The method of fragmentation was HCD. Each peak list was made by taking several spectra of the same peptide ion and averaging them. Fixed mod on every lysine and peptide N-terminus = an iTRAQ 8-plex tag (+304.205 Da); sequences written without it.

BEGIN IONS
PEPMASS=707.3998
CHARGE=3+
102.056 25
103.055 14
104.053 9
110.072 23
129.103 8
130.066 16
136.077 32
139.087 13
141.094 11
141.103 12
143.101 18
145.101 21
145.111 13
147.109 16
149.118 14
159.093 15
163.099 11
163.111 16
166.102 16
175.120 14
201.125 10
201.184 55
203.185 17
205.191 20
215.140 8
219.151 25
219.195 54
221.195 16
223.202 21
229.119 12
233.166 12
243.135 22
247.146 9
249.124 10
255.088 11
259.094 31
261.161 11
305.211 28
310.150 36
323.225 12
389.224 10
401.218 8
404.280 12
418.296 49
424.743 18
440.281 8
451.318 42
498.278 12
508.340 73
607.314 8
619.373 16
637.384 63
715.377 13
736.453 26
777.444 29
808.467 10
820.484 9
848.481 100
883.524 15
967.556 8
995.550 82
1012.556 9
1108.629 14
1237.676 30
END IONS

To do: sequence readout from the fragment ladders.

The precursor's neutral mass is 2119.178 Da, given m/z 707.3998 and charge 3+.

The y series goes from the C-terminus, and its starting value is water plus a proton (19.018):
y1 451.318: +432.300 = K(+304.21)
y2 508.340: +57.022 = G
y3 637.384: +129.044 = E
y4 736.453: +99.069 = V
y5 883.524: +147.071 = F
y6 1012.556: +129.032 = E
Spacing between the final y ion and MH+: 1107.63 = an unassigned stretch

b series | from N-terminus | start H+ (1.007):
b1 418.296: +417.289 = L/I with the terminal +304.21
b(n) 777.444: +359.148 = an unassigned stretch
b(n) 848.481: +71.037 = A
b(n) 995.550: +147.069 = F
b(n) 1108.629: +113.079 = L/I
b(n) 1237.676: +129.047 = E

The steps fix L(359.148 Da)AFLEFVEGK, where a mass stands for residues that they leave open. Any L could be I.

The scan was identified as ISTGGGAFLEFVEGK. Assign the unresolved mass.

359.148 = STGGG (calculated 359.144)
Calculated mass 2119.177 Da; observed 2119.178 Da.

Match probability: 99%
Fragment ions: 451.318 (y1+) | 508.340 (y2+) | 637.384 (y3+) | 736.453 (y4+) | 883.524 (y5+) | 1012.556 (y6+) | 418.296 (b1+) | 777.444 (b6+) | 848.481 (b7+) | 995.550 (b8+) | 1108.629 (b9+) | 1237.676 (b10+) | 619.373 (y3-H2O+) | 498.278 (y6-NH3++) | 820.484 (a7+) | 967.556 (a8+) | 201.125 (VE-CO internal) | 215.140 (LE-CO internal) | 219.151 (FV-CO internal) | 229.119 (VE internal) | 233.166 (FL-CO internal) | 243.135 (LE internal) | 247.146 (FV internal) | 261.161 (FL internal) | 389.224 (GAFL internal) | 102.056 (imm E) | 305.211 (cleaved tag)